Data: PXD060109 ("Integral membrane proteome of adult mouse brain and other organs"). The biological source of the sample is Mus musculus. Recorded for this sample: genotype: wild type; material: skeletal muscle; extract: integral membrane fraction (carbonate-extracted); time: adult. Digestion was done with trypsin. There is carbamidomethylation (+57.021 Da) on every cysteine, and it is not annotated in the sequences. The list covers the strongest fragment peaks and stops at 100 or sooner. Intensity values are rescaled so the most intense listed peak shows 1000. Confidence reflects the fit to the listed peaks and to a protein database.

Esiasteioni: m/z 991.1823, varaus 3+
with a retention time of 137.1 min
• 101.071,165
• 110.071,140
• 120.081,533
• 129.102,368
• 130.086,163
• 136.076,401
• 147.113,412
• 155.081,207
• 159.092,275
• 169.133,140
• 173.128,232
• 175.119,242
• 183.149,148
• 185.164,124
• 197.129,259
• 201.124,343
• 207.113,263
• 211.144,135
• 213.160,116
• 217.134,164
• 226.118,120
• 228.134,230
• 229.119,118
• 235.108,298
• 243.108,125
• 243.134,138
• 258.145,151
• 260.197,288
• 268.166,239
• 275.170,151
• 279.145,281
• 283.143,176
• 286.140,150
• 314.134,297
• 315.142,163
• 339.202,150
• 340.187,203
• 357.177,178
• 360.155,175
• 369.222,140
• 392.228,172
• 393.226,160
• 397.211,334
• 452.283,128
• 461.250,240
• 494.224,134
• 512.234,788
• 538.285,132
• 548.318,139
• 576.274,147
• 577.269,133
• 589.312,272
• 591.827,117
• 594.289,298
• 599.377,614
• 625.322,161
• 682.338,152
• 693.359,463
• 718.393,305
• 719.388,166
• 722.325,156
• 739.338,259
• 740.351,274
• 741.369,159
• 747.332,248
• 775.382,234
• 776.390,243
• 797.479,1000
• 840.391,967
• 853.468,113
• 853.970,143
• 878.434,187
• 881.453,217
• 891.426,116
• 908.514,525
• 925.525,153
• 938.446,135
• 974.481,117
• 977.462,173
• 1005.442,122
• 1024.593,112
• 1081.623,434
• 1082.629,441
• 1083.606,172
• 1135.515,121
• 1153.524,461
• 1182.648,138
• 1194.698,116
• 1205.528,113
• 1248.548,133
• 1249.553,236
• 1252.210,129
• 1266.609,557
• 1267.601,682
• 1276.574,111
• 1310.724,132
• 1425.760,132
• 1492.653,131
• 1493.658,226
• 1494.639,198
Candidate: [Formyl]-IHISDVM[Oxidation]PTDLPGLEDLGVQPTPLELK (high)
Modified residues: formylation on the N-terminus and oxidation on M7
Formula: C132H215N31O44S
Precursor mass error: -0.3 ppm
Share of listed intensity explained: 52%
Backbone bonds with an ion: 16 of 26
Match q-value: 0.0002
Taxon: Mus musculus
Observed mass: 2970.525 Da
Order not shown by the fragments: I1-H2, S4-D5, P8-D10, G13-D16, P21-T22, P23-E25
Fragment assignments:
101.071  Imm-Q
110.071  Imm-H
129.102  y1-18
130.086  y1-17
147.113  y1
260.197  y2
268.166  int(LPG)
279.145  b2
286.140  int(DLG)
314.134  int(PTD)
340.187  int(PLE)
392.228  b3
397.211  int(PGLE)
461.250  b4-18
512.234  int(PGLED)
538.285  int(PTPLE)
576.274  b5-18
577.269  b10^2
594.289  b5
599.377  y5
625.322  int(PGLEDL)
682.338  b12^2
693.359  b6
776.390  b7-64
797.479  y7
840.391  b7
853.468  y16^2
853.970  y16^2 13C
908.514  y8-17
925.525  y8
974.481  b18^2
1024.593  y9
1081.623  y10
1082.629  y10 13C
1135.515  b10-18
1153.524  b10
1194.698  y11
1266.609  b11
1267.601  b11 13C